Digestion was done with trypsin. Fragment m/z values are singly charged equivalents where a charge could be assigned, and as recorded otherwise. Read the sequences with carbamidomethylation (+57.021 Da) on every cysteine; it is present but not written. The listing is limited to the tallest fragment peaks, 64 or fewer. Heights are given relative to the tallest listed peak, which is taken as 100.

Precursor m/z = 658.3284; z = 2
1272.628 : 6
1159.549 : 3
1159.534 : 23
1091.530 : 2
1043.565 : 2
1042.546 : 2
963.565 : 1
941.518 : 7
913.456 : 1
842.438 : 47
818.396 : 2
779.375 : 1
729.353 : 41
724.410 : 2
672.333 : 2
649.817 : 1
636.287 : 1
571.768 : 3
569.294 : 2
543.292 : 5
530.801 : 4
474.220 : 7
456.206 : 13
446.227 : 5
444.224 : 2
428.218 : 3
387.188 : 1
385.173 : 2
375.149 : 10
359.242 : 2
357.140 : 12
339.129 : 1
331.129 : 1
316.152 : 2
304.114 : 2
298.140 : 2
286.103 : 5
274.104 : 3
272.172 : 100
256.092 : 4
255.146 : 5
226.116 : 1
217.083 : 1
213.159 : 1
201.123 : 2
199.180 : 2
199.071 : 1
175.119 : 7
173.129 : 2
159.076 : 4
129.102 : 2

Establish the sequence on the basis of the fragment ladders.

Precursor m/z = 658.3284, charge = 2+, neutral mass = 1314.642 Da.

y series, C-terminal end first, starting from the mass of water plus a proton (19.018):
y1 175.119: +156.101 = R
y2 272.172: +97.053 = P
y4 444.224: +172.052 = perhaps D + G (order unknown)
y5 543.292: +99.068 = V
y6 672.333: +129.041 = E
y7 729.353: +57.020 = G
y8 842.438: +113.085 = L/I
y10 1042.546: +200.108 = perhaps L/I + S, or T + V (order unknown)
Going from the last y ion to the whole peptide (MH+): 273.10 = perhaps C(+57.02) + L/I, or S + W (order unknown)

b ladder (N-terminus first), start = proton (1.007):
b2 159.076: +158.069 = perhaps A + S, or G + T (order unknown)
b3 274.104: +115.028 = D
b4 375.149: +101.045 = T
b5 474.220: +99.071 = V

From these steps alone: [158.069]DTVLGEV[172.052]PR. L is written for L/I.

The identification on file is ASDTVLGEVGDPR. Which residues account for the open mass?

Gap 158.069 -> AS (158.069)
Gap 172.052 -> GD (172.048)
Peptide mass: 1314.642 Da (calculated).

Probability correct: 99%
Fragment ions: 159.076 b2; 173.129 TV-CO internal; 175.119 y1; 199.071 DT-H2O internal; 201.123 TV internal; 213.159 VL internal; 217.083 DT internal; 255.146 y2-NH3; 256.092 b3-H2O; 272.172 y2; 274.104 b3; 286.103 SDT-H2O internal; 298.140 DTV-H2O internal; 304.114 SDT internal; 316.152 DTV internal; 357.140 b4-H2O; 375.149 b4; 444.224 y4; 446.227 a5; 456.206 b5-H2O; 474.220 b5; 543.292 y5; 569.294 b6-H2O; 649.817 p-NH3++; 672.333 y6; 729.353 y7; 842.438 y8; 1042.546 y10